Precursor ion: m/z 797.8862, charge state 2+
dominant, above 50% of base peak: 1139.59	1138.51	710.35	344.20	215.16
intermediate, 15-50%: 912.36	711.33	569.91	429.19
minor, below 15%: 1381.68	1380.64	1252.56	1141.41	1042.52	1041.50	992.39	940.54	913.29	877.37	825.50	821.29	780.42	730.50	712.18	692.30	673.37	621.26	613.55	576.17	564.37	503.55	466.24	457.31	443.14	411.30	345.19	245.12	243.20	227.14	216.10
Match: TIEIPESDPFFGDK
Chance of being right: 99%
Formula: C73H107N15O25 | Monoisotopic mass: 1593.7563 Da | Backbone bonds with an ion: 8 of 13
Fragment ions:
  215.16 b2
  245.12 y2-NH3
  344.20 b3
  429.19 a4
  457.31 b4
  466.24 y4
  569.91 y10²⁺
  692.30 y6-H2O
  710.35 y6
  711.33 y6 M+1
  825.50 y7
  912.36 y8
  913.29 y8 M+1
  1041.50 y9
  1042.52 y9 M+1
  1138.51 y10
  1139.59 y10 M+1
  1380.64 y12
  1381.68 y12 M+1

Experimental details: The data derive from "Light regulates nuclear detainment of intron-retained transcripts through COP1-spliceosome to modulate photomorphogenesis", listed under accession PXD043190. Sample: Arabidopsis thaliana. The sample was digested using trypsin. Fragmentation was carried out by HCD, with Orbitrap Fusion as the instrument. MS2 resolution: low (0.5 m/z tolerance).